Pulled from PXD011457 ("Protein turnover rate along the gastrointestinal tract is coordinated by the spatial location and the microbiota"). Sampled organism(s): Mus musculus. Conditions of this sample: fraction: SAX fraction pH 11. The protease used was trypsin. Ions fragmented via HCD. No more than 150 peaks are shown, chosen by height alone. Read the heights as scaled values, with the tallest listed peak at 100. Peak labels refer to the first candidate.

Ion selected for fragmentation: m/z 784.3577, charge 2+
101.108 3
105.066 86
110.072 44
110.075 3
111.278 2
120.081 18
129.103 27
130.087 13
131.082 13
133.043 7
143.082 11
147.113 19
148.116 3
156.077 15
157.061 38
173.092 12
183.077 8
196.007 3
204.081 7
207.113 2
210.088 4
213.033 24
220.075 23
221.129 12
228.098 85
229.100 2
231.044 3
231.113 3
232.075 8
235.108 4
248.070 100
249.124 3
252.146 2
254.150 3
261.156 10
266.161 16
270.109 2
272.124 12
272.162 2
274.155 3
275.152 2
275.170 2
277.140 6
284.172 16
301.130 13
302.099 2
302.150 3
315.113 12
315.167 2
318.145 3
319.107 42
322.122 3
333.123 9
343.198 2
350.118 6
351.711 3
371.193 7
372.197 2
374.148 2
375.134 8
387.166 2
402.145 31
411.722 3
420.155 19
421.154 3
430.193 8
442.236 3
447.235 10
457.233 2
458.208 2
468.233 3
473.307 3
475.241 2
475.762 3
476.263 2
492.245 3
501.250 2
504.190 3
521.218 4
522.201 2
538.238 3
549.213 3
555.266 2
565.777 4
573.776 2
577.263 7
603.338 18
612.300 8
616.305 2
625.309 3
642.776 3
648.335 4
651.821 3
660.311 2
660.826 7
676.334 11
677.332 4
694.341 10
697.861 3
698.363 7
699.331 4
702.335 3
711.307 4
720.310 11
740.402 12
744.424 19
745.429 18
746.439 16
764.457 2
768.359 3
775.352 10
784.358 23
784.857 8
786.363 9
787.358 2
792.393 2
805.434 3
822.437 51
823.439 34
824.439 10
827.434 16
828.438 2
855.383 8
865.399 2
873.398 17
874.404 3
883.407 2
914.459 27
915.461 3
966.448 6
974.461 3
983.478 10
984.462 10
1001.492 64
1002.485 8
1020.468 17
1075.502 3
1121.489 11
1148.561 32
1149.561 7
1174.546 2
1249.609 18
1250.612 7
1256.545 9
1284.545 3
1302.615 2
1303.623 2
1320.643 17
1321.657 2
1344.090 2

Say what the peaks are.
ion	m/z
y1	147.113
y2	284.172
y3	447.235
y4	603.338
y5	740.402
y6	827.434
y7	914.459
y8	1001.492
y8++	501.250
y9	1148.561
y10	1249.609
y10++	625.309
y11	1320.643
y11++	660.826
b2	248.070
b3	319.107
b4	420.155
b10	1121.489
b11	1284.545
b11++	642.776
b12++	711.307
y1-H2O	129.103
y1-NH3	130.087
y2-H2O	266.161
y8-H2O	983.478
y8-NH3	984.462
y8-H2O++	492.245
y9-H2O++	565.777
y10-H2O++	616.305
y11-NH3	1303.623
y11-H2O++	651.821
b4-H2O	402.145
b5-H2O	549.213
a2	220.075
a11	1256.545
prec-H2O++	775.352
prec++	784.358
int(AT)	173.092
int(C(cam)A-CO)	204.081
int(FS-CO)	207.113
int(TF-CO)	221.129
int(TF-H2O)	231.113
int(C(cam)A)	232.075
int(FS)	235.108
int(TF)	249.124
int(YH)	301.130
int(C(cam)AT-H2O)	315.113
int(C(cam)AT)	333.123
int(HRY)	457.233
int(SSHR)	468.233
immonium K	101.108
immonium H	110.072
immonium F	120.081
immonium C(cam)	133.043
y1 isotope	148.116
b4 isotope	421.154
prec++ isotope	784.857
y6 isotope	828.438
y7 isotope	915.461
y9 isotope	1149.561
y10 isotope	1250.612
y11 isotope	1321.657

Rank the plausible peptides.
SC(cam)ATFSSSHRYHK
Confidence: confident, 99%
Close rivals: none in contention

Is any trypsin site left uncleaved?
After R10; 1 in total.

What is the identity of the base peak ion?
The m/z 248.070 peak is b2, meaning the first 2 residues (SC), charge 1+.

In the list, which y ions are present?
y1, y2, y3, y4, y5, y6, y7, y8, y9, y10 and y11.

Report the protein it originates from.
Protein transport protein Sec31A (Sec31a, Q3UPL0), residues 59 to 71.